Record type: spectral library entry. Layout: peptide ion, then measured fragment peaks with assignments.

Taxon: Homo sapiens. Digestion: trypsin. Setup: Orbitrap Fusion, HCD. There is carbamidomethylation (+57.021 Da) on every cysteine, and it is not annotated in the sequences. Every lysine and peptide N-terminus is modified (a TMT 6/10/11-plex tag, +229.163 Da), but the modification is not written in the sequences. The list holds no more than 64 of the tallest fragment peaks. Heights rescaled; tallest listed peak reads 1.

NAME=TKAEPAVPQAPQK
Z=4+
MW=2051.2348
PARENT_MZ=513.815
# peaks
136.075 (0.022)
141.101 (0.020) [PA-CO internal]
155.081 (0.028)
169.097 (0.031) [PA internal]
176.160 (0.020)
198.122 (0.082) [PQ-CO internal]
199.107 (0.036)
212.102 (0.019)
226.117 (0.407) [PQ internal]
226.282 (0.066)
230.169 (0.282) [tag ion]
248.180 (0.055)
252.134 (0.027)
281.122 (0.024)
292.682 (0.083) [y3-NH3++]
297.155 (0.119) [PQA internal]
301.196 (0.244) [y3++]
331.216 (0.029) [b1]
342.564 (0.018)
348.227 (0.022)
362.226 (0.035)
372.239 (0.020)
376.274 (0.338) [y1]
380.260 (0.038) [b3++]
404.767 (0.048)
418.765 (0.049)
419.261 (0.026)
429.267 (0.044)
430.781 (0.045)
444.277 (0.041)
444.780 (0.405) [b4++]
486.320 (0.051) [y2-H2O]
487.309 (0.104) [y2-NH3]
492.807 (0.023)
493.306 (0.239) [b5++]
504.333 (0.214) [y2]
528.322 (0.086)
528.824 (1.000) [b6++]
530.320 (0.023)
564.365 (0.170)
577.856 (0.029)
578.358 (0.545) [b7++]
601.386 (0.482) [y3]
607.876 (0.033)
618.348 (0.027)
631.398 (0.020)
631.717 (0.058)
661.384 (0.045)
663.389 (0.029)
672.418 (0.115) [y4]
689.372 (0.035)
690.906 (0.026) [b9++]
759.526 (0.022)
871.523 (0.024) [b4-NH3]
888.549 (0.054) [b4]
899.518 (0.026)
959.555 (0.035)
985.617 (0.025)
1056.381 (0.022)
1056.633 (0.089) [b6]
1127.724 (0.024)
1155.709 (0.046) [b7]
1433.885 (0.018)
2090.582 (0.019)
Estimated probability: 99%

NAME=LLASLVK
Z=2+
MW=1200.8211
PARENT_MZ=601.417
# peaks
135.724 (0.016)
173.130 (0.031)
173.149 (0.069)
175.156 (0.024)
176.159 (0.024)
186.153 (0.049)
188.159 (0.059)
212.275 (0.021)
226.262 (0.132)
230.169 (1.000) [tag ion]
254.148 (0.047) [LAS-H2O internal]
272.160 (0.034) [LAS internal]
292.324 (0.019)
315.258 (0.385) [a1]
342.263 (0.036)
343.253 (0.610) [b1]
371.230 (0.022) [ASLV internal]
376.274 (0.541) [y1]
428.341 (0.079) [a2]
456.337 (0.398) [b2]
475.342 (0.324) [y2]
499.375 (0.035) [a3]
527.375 (0.282) [b3]
586.414 (0.044) [a4]
588.429 (0.129) [y3]
592.407 (0.050) [precursor-H2O++]
596.390 (0.048) [b4-H2O]
614.405 (0.333) [b4]
675.456 (0.312) [y4]
699.489 (0.043) [a5]
705.460 (0.022)
709.475 (0.089) [b5-H2O]
726.486 (0.025)
727.490 (0.246) [b5]
746.496 (0.326) [y5]
787.411 (0.089)
798.539 (0.026)
826.553 (0.163) [b6]
844.571 (0.048)
859.577 (0.340) [y6]
886.474 (0.037)
972.658 (0.129)
1029.695 (0.031)
1043.695 (0.213)
1044.697 (0.215)
1046.711 (0.332)
1047.705 (0.375)
Estimated probability: 99%